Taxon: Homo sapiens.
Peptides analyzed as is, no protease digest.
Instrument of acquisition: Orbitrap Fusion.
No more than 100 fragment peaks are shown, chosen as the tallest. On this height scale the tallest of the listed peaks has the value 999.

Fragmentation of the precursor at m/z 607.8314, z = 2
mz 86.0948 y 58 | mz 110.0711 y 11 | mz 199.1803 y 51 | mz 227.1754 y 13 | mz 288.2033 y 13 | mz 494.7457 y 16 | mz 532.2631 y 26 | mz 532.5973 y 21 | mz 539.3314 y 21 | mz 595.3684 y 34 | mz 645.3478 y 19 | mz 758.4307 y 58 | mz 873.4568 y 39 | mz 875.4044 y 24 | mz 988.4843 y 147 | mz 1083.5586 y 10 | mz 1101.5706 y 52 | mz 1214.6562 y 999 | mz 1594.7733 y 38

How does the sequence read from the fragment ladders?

The 2+ precursor at m/z 607.8314 corresponds to a neutral mass of 1213.648 Da.

y series | from C-terminus | start H2O + H+ (19.018):
y2 288.2033: +269.1855 = a gap (could be L/I + R, in either order)
y? 595.3684: +307.1651 = a gap of unknown composition
y? 758.4307: +163.0623 = Y
y? 873.4568: +115.0261 = D
y? 988.4843: +115.0275 = D
y? 1101.5706: +113.0863 = L/I
Mass difference, last y ion to MH+: 113.08 = L/I

From a start of one proton (1.007), the b ions read from the N-terminal end:
b2 227.1754: +226.1681 = perhaps L/I + L/I
b? 1083.5586: +856.3832 = a gap of unknown composition
Interval from the last b ion to the full peptide (MH+ less H2O): 113.09 = L/I

Joining the ladders at b 1083.5586 and y 288.2033: 156.10 = R

Reading, N- to C-terminus: LLDDY{307.1651}RL (unresolved stretches are given as masses). L is written for L/I.

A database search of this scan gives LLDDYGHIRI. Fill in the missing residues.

307.1651 = GHI (calculated 307.164)
Peptide mass: 1213.646 Da (calculated).

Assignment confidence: confident
Fragment assignments:
288.20  y2
595.37  y5
758.43  y6
873.46  y7
988.48  y8
494.75  y8^2+
1101.57  y9
227.18  b2
1083.56  b9
199.18  a2
1214.66  parent
86.09  imm L/I
110.07  imm H